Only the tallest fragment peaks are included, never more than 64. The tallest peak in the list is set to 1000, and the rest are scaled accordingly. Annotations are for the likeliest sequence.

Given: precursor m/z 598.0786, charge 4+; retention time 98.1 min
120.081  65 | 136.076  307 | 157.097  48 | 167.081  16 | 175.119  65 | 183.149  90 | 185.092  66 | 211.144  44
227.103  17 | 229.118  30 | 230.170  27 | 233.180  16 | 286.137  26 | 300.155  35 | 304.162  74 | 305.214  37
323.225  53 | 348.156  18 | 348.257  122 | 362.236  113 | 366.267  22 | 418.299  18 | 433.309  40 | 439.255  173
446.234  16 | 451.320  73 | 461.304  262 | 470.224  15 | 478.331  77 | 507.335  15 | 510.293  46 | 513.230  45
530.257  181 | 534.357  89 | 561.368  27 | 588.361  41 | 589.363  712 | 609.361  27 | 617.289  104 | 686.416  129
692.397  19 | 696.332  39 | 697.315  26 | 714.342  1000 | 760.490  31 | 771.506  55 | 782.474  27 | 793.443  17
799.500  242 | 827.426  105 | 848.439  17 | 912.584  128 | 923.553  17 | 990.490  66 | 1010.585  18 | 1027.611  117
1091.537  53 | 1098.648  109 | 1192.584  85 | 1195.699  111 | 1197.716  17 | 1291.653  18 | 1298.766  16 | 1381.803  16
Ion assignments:
m/z 175.119: y1
m/z 304.162: y2
m/z 530.257: y4
m/z 617.289: y5
m/z 714.342: y6
m/z 827.426: y7
m/z 990.490: y8
m/z 1091.537: y9
m/z 1192.584: y10
m/z 1291.653: y11
m/z 362.236: b1
m/z 461.304: b2
m/z 589.363: b3
m/z 686.416: b4
m/z 799.500: b5
m/z 912.584: b6
m/z 1027.611: b7
m/z 1098.648: b8
m/z 1197.716: b9
m/z 1298.766: b10
m/z 513.230: y4-NH3
m/z 696.332: y6-H2O
m/z 697.315: y6-NH3
m/z 782.474: b5-NH3
m/z 1010.585: b7-NH3
m/z 1381.803: b11-H2O
m/z 433.309: a2
m/z 561.368: a3
m/z 771.506: a5
m/z 157.097: internal PS-CO
m/z 167.081: internal PS-H2O
m/z 183.149: internal PL-CO
m/z 185.092: internal PS
m/z 211.144: internal PL
m/z 227.103: internal PE
m/z 229.118: internal LD
m/z 300.155: internal LDA
m/z 439.255: internal PLLD
m/z 510.293: internal PLLDA
m/z 609.361: internal PLLDAV
m/z 136.076: immonium Y
m/z 305.214: cleaved tag
Call: (+304.21)-GVQPLLDAVTTYLPSPEER, probability 0.99
PTMs: a TMTpro tag on the N-terminus; Intensity explained: 84%; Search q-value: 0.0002; Protein: Ribosome-releasing factor 2, mitochondrial (Gfm2, Q5BJP6); Position in protein: 337-355; Taxon: Rattus norvegicus; Precursor neutral mass: 2388.285 Da

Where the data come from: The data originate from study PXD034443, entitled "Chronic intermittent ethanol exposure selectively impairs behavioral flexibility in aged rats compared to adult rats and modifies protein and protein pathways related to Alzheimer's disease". Organism of origin: Rattus norvegicus. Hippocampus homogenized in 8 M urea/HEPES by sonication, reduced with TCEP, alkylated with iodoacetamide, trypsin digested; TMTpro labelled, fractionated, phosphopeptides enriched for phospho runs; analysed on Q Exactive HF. Recorded for this sample: material: hippocampus; time: aged (70 weeks old at start); tmt mix: ethanol gavage and water gavage rats; fraction: 9. For digestion, trypsin was used. Measurements were performed with Q Exactive HF as the instrument.